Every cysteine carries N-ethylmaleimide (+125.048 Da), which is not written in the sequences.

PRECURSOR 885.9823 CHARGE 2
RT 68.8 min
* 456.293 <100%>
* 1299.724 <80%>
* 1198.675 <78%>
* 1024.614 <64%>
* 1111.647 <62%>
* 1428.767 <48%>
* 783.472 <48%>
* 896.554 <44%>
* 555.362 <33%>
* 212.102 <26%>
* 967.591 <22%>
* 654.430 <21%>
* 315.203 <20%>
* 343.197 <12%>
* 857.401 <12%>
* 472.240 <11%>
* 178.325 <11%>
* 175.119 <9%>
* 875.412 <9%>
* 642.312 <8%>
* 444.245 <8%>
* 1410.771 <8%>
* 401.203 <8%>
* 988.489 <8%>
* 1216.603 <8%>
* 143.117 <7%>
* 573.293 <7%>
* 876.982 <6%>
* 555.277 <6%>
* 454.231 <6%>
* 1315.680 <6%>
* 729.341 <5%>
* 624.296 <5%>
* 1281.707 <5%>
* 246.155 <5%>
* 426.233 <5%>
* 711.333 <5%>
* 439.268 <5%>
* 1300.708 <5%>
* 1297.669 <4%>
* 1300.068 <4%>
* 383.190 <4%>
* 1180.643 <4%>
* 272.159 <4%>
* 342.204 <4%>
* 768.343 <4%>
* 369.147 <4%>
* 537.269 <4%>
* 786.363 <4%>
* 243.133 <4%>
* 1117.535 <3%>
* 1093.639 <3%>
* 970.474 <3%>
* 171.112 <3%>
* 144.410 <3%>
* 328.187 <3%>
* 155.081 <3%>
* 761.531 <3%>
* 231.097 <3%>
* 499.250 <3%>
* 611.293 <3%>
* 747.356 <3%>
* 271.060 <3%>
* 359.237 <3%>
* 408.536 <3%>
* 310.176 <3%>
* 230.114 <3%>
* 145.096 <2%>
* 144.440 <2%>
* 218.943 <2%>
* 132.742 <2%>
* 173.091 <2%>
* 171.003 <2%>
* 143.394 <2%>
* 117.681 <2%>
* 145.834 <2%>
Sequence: ATGLETSSGAIEVVPLAR
Chance of being right: 99%
Competing matches: none in contention
Modified residues: none
Molecular formula: C76H131N21O27
Calculated monoisotopic mass: 1769.9523 Da
Explained intensity: 90%
Backbone bonds with an ion: 16 of 17
Neutral mass: 1769.950 Da
Residues whose order the peaks leave open: A1-T2
Labelled peaks: int GL-CO (143.117), a2 (145.096), b2-H2O (155.081), int GL (171.112), b2 (173.091), y1 (175.119), b3-H2O (212.102), b3 (230.114), int ET (231.097), int LE (243.133), y2 (246.155), int TGL (272.159), int EVV-H2O (310.176), a4 (315.203), int EVV (328.187), int IEV (342.204), b4 (343.197), y3 (359.237), int TGLE (401.203), y4-NH3 (439.268), a5 (444.245), b5-H2O (454.231), y4 (456.293), b5 (472.240), b6-H2O (555.277), y5 (555.362), b6 (573.293), b7-H2O (642.312), y6 (654.430), b8-H2O (729.341), b8 (747.356), y7 (783.472), b9-H2O (786.363), b10-H2O (857.401), b10 (875.412), p-H2O++ (876.982), y8 (896.554), y9 (967.591), b11-H2O (970.474), b11 (988.489), y10 (1024.614), y11-H2O (1093.639), y11 (1111.647), b12 (1117.535), y12 (1198.675), b13 (1216.603), y13-H2O (1281.707), b14-H2O (1297.669), y13 (1299.724), b14 (1315.680), y14 (1428.767)

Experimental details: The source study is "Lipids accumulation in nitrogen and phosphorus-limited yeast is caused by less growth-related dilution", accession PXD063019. Species listed for the study: Yarrowia lipolytica and Rhodotorula toruloides. Cleaved with trypsin. Fragmentation method: HCD.